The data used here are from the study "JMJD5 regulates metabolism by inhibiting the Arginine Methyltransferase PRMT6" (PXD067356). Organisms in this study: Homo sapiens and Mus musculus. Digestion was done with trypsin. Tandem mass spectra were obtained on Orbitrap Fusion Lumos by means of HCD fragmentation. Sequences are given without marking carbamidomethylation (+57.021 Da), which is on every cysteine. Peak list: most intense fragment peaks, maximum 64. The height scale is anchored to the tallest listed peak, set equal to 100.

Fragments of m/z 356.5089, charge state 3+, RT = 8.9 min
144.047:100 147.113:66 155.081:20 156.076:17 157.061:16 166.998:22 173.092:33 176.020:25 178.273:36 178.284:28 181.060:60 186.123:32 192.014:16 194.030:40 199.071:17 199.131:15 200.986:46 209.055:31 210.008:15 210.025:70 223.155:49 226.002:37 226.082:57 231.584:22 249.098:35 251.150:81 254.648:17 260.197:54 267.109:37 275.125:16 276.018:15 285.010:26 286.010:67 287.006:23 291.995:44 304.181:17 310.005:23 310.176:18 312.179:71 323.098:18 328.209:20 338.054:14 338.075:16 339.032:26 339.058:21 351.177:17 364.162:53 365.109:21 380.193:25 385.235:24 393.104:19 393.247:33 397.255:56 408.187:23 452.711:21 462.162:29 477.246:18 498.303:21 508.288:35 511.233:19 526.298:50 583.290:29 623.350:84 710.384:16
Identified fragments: 147.113 = y1; 199.131 = y3(2+); 226.082 = b2-18; 254.648 = y4-18(2+); 260.197 = y2; 312.179 = y5(2+); 364.162 = int. PEH; 380.193 = int. EHL; 397.255 = y3; 477.246 = int. PEHL; 508.288 = y4-18; 526.298 = y4; 623.350 = y5; 710.384 = y6
Likeliest peptide: ENNSPEHLK (prob. 99%)
Modified residues: none
Intensity explained: 29%
Bonds covered: 6 of 8
Protein match: Breast cancer type 1 susceptibility protein (BRCA1, P38398)
Organism: Homo sapiens
Measured neutral mass: 1066.505 Da